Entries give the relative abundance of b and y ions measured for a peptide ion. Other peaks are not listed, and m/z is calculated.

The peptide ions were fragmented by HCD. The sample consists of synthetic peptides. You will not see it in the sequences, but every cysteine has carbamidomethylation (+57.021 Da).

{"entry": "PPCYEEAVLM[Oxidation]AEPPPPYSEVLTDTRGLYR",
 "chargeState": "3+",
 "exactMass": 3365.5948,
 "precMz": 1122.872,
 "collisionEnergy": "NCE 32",
 "mass": [981.511, 981.010, 383.222, 946.398, 765.437, 883.957, 847.329, 1059.482, 932.484, 1081.050, 175.119, 647.249, 776.292, 1406.597, 355.143, 1045.531, 1154.568, 518.207, 1260.644, 508.288, 597.336, 195.113, 1206.517, 1296.162, 547.801],
 "relInt": [100, 69, 28, 18, 14, 14, 13, 12, 11, 10, 8, 8, 8, 7, 6, 6, 5, 4, 4, 4, 3, 3, 3, 2, 2],
 "annotation": ["y8", "y17 2+", "y6 2+", "b8", "y6", "y15 2+", "b7", "b9", "y16 2+", "y19 2+", "y1", "b5", "b6", "b12", "b3", "y18 2+", "y20 2+", "b4", "y22 2+", "y4", "y10 2+", "b2", "b10", "y23 2+", "y9 2+"]}

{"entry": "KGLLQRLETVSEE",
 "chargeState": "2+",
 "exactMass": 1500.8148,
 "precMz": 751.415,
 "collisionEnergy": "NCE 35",
 "mass": [148.060, 520.317, 277.103, 569.851, 613.367, 469.793, 364.135, 938.578, 299.208, 677.888, 1138.694, 412.292, 186.124, 1039.626, 1090.537, 696.452, 1203.622, 962.479, 809.536, 1225.726, 348.729, 540.350, 405.271, 463.203, 564.251],
 "relInt": [100, 49, 43, 32, 25, 24, 23, 19, 16, 14, 12, 12, 11, 11, 9, 8, 7, 6, 4, 4, 3, 3, 3, 2, 2],
 "annotation": ["y1", "b9 2+", "y2", "b10 2+", "b11 2+", "b8 2+", "y3", "b8", "b3", "b12 2+", "b10", "b4", "b2", "b9", "y9", "b6", "y10", "y8", "b7", "b11", "b6 2+", "b5", "b7 2+", "y4", "y5"]}

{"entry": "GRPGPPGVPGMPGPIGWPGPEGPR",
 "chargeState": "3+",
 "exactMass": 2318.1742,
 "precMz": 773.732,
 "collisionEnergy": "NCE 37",
 "mass": [709.363, 952.464, 1003.514, 329.193, 1316.675, 872.474, 895.442, 718.399, 1219.622, 612.310, 355.185, 1157.588, 1162.600, 658.841, 555.289, 1065.548, 175.119, 502.261, 272.172, 619.331, 1424.747, 214.130, 579.298],
 "relInt": [100, 34, 31, 19, 16, 16, 16, 12, 12, 11, 11, 10, 9, 8, 7, 6, 5, 4, 3, 3, 3, 3, 2],
 "annotation": ["y7", "y9", "b11", "y3", "y13", "b10", "y8", "b8", "y12", "y6", "y7 2+", "b13", "y11", "y13 2+", "y5", "y10", "y1", "b11 2+", "y2", "b7", "b16", "b2", "b13 2+"]}

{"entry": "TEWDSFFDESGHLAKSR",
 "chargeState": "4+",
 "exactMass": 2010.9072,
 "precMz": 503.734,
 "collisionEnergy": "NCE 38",
 "mass": [461.283, 574.367, 550.278, 428.243, 356.217, 175.119, 492.765, 855.480, 231.098, 768.448, 390.246, 623.812, 262.151, 711.426, 384.727, 619.236, 984.522, 1099.549, 417.177, 532.204, 1246.617, 697.347],
 "relInt": [100, 89, 65, 56, 36, 35, 33, 30, 29, 28, 26, 25, 23, 19, 16, 10, 9, 9, 7, 7, 2, 1],
 "annotation": ["y4", "y5", "y10 2+", "y8 2+", "y6 2+", "y1", "y9 2+", "y8", "b2", "y7", "y3", "y11 2+", "y2", "y6", "y7 2+", "b5", "y9", "y10", "b3", "b4", "y11", "y12 2+"]}

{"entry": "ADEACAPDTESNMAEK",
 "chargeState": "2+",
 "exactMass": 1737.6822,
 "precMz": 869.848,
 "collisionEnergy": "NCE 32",
 "mass": [1121.478, 316.114, 1192.515, 187.071, 387.151, 1352.546, 679.308, 909.398, 561.243, 547.182, 618.219, 592.276, 478.233, 1024.425, 347.193, 1423.583, 808.351, 276.155, 147.113, 596.761],
 "relInt": [100, 32, 30, 21, 16, 14, 11, 11, 9, 7, 7, 6, 5, 5, 4, 4, 4, 3, 2, 2],
 "annotation": ["y10", "b3", "y11", "b2", "b4", "y12", "y6", "y8", "y10 2+", "b5", "b6", "y5", "y4", "y9", "y3", "y13", "y7", "y2", "y1", "y11 2+"]}

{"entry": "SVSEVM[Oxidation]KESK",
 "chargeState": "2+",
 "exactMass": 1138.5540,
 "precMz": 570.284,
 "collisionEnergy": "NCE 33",
 "mass": [953.461, 147.113, 187.108, 477.234, 737.386, 234.145, 638.318, 491.282, 274.140],
 "relInt": [100, 46, 43, 41, 32, 23, 20, 19, 7],
 "annotation": ["y8", "y1", "b2", "y8 2+", "y6", "y2", "y5", "y4", "b3"]}

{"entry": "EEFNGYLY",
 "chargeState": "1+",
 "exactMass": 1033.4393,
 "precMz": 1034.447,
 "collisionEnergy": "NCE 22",
 "mass": [740.289, 853.373, 577.225, 776.361, 520.204, 629.293, 406.161, 259.092, 295.165, 458.229, 515.250],
 "relInt": [100, 69, 24, 21, 15, 12, 9, 7, 4, 3, 3],
 "annotation": ["b6", "b7", "b5", "y6", "b4", "y5", "b3", "b2", "y2", "y3", "y4"]}

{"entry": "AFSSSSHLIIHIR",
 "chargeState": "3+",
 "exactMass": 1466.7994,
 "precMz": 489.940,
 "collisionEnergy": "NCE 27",
 "mass": [625.354, 581.838, 538.346, 219.113, 651.430, 698.888, 764.514, 425.262, 451.290, 494.806, 175.119, 901.573, 288.203, 306.145, 988.605, 382.761, 817.384, 930.468, 590.809, 326.219, 269.677, 213.135],
 "relInt": [100, 15, 11, 10, 9, 9, 6, 6, 4, 3, 2, 2, 2, 1, 1, 1, 1, 1, 1, 1, 1, 1],
 "annotation": ["y11 2+", "y10 2+", "y4", "b2", "y5", "y12 2+", "y6", "y3", "y7 2+", "y8 2+", "y1", "y7", "y2", "b3", "y8", "y6 2+", "b8", "b9", "b11 2+", "y5 2+", "y4 2+", "y3 2+"]}

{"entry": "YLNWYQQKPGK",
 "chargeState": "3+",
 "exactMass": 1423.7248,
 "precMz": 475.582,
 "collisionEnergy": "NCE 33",
 "mass": [301.187, 848.462, 277.155, 429.282, 685.399, 574.796, 204.134, 147.113, 517.775, 557.341, 424.735, 391.198, 631.338, 1034.542, 740.340, 577.277, 215.145],
 "relInt": [100, 45, 28, 24, 23, 20, 19, 18, 17, 16, 12, 11, 8, 5, 2, 2, 1],
 "annotation": ["y3", "y7", "b2", "y4", "y6", "y9 2+", "y2", "y1", "y8 2+", "y5", "y7 2+", "b3", "y10 2+", "y8", "b5", "b4", "y4 2+"]}

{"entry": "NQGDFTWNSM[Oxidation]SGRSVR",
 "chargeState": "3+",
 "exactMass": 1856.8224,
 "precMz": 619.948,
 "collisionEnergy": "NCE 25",
 "mass": [808.368, 243.109, 598.285, 648.809, 722.344, 779.857, 505.246, 415.157, 448.224, 300.130, 872.397, 175.119, 562.226, 663.273, 331.191],
 "relInt": [100, 19, 16, 15, 15, 11, 9, 2, 2, 2, 1, 1, 1, 1, 1],
 "annotation": ["y14 2+", "b2", "y10 2+", "y11 2+", "y12 2+", "y13 2+", "y9 2+", "b4", "y8 2+", "b3", "y15 2+", "y1", "b5", "b6", "y6 2+"]}

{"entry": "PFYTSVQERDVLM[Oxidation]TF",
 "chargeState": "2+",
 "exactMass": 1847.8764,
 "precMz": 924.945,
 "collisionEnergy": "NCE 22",
 "mass": [791.882, 842.406, 414.169, 1435.722, 1322.638, 527.253, 1154.551, 509.239, 245.128, 408.192, 718.364, 1340.651, 1026.492, 1441.699, 897.450, 695.340, 267.134, 823.398, 1253.620, 802.885, 1604.762, 952.441, 596.271, 1223.569, 661.822, 1108.542, 1582.757, 626.322, 741.349, 612.288, 876.419, 627.313, 166.086],
 "relInt": [100, 68, 30, 24, 21, 19, 16, 15, 13, 13, 11, 9, 9, 8, 8, 8, 8, 7, 6, 6, 6, 5, 5, 4, 4, 4, 3, 3, 2, 2, 2, 1, 1],
 "annotation": ["b13 2+", "b14 2+", "y3", "b12", "b11", "y4", "y9", "b4", "b2", "b3", "b12 2+", "y11", "y8", "y12", "y7", "b6", "y2", "b7", "y10", "y13 2+", "y13", "b8", "b5", "b10", "b11 2+", "b9", "b13", "y5", "y6", "b10 2+", "y14 2+", "y10 2+", "y1"]}

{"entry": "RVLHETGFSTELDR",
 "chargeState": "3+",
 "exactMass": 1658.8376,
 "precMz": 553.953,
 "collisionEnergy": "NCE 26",
 "mass": [720.352, 318.185, 368.709, 397.219, 924.442, 633.320, 506.320, 470.754, 1025.490, 514.270, 253.664, 867.421, 532.273, 403.230, 175.119, 635.362, 793.432, 369.261, 743.370, 646.299, 629.315, 940.500, 736.410, 1154.532, 290.146, 685.857, 360.680, 564.793, 513.249, 577.770, 434.214],
 "relInt": [100, 95, 78, 76, 73, 56, 55, 48, 48, 35, 32, 29, 29, 26, 22, 22, 19, 17, 14, 13, 11, 9, 6, 6, 4, 3, 3, 3, 3, 3, 2],
 "annotation": ["y6", "b5 2+", "b6 2+", "b7 2+", "y8", "y5", "b4", "b8 2+", "y9", "b9 2+", "b4 2+", "y7", "y4", "y3", "y1", "b5", "b7", "b3", "b13 2+", "y11 2+", "b11 2+", "b8", "b6", "y10", "y2", "b12 2+", "y6 2+", "b10 2+", "y9 2+", "y10 2+", "y7 2+"]}

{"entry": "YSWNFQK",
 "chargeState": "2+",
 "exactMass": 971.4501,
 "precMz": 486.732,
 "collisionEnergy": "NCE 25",
 "mass": [722.362, 809.394, 251.103, 536.283, 147.113, 422.240, 361.685, 275.171, 405.201, 551.225, 698.293, 826.352, 437.182],
 "relInt": [100, 92, 39, 26, 11, 11, 8, 7, 4, 2, 2, 2, 1],
 "annotation": ["y5", "y6", "b2", "y4", "y1", "y3", "y5 2+", "y2", "y6 2+", "b4", "b5", "b6", "b3"]}

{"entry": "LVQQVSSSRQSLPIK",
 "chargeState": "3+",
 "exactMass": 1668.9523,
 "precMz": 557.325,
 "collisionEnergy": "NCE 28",
 "mass": [729.407, 665.378, 551.814, 601.349, 213.160, 778.941, 357.250, 147.113, 508.298, 341.218, 657.362, 469.277, 742.409, 464.782, 568.345, 1201.690, 600.820, 260.197],
 "relInt": [100, 34, 27, 19, 18, 15, 8, 6, 5, 5, 3, 2, 2, 1, 1, 1, 1, 1],
 "annotation": ["y13 2+", "y12 2+", "y10 2+", "y11 2+", "b2", "y14 2+", "y3", "y1", "y9 2+", "b3", "b12 2+", "b4", "b7", "y8 2+", "b5", "y11", "b11 2+", "y2"]}